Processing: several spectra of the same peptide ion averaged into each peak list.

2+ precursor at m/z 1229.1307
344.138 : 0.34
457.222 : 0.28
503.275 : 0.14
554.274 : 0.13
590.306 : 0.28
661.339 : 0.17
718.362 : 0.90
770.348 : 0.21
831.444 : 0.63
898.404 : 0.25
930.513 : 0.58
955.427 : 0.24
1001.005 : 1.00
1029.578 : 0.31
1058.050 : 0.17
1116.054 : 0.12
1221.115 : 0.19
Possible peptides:
* DLDLPSEQGC[+57.0215]LSIVVLGASGDLAK, probability 99%
Molecular formula: C105H177N27O38S | Calculated mass: 2456.2469 Da
Annotated peaks: b3+ = 344.138, b4+ = 457.222, y5+ = 503.275, b5+ = 554.274, y6+ = 590.306, y7+ = 661.339, y8+ = 718.362, b7+ = 770.348, y9+ = 831.444, b8+ = 898.404, y10+ = 930.513, b9+ = 955.427, y20++ = 1001.005, y11+ = 1029.578

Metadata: Sample from Zea mays. Precursor fragmentation: CID.